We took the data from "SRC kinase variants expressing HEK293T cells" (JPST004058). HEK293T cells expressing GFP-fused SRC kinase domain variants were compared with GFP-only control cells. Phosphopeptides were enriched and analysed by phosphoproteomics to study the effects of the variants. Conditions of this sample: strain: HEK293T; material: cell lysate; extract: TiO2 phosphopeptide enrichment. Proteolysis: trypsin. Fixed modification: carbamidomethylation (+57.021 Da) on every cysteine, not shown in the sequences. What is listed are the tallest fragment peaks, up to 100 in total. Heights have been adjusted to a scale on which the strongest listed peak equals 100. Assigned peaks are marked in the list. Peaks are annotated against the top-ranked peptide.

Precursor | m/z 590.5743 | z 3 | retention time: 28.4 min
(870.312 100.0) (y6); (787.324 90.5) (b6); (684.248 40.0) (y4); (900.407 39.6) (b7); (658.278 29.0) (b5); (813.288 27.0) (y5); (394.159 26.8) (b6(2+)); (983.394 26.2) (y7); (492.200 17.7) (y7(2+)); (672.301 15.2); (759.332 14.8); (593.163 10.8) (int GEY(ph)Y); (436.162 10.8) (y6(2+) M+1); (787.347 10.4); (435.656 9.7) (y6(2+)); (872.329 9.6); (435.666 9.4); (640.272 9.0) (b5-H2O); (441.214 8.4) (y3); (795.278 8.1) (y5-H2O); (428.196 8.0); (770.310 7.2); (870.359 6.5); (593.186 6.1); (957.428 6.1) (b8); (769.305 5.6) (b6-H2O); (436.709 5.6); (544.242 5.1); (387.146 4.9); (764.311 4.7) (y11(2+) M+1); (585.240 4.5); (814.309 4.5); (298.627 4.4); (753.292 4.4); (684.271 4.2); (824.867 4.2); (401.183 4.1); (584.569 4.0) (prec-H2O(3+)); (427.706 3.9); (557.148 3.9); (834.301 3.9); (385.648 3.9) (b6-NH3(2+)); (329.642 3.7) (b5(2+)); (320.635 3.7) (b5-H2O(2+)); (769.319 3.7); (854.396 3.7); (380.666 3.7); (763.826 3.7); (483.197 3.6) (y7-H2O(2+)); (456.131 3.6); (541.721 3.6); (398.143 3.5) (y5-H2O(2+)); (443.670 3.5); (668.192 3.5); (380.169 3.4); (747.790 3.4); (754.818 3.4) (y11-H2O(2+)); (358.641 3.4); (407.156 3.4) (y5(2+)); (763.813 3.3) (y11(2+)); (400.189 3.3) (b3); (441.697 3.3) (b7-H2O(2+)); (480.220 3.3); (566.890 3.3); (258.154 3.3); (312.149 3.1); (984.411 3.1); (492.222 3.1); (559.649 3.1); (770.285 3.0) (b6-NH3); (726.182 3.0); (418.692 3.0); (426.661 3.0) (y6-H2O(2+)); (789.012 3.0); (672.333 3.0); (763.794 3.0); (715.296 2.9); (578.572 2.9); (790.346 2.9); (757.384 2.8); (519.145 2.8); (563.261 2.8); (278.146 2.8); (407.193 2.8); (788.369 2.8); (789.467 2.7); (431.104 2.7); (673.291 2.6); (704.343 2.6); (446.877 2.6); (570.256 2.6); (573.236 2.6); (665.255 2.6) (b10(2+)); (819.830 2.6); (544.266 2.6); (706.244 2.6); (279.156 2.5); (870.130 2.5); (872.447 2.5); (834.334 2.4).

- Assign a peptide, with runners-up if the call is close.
  DQREEELGEY(ph)YMK
Conf.: 95%

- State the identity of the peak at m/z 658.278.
  m/z 658.278 is b5: the first 5 residues (DQREE), charge 1+.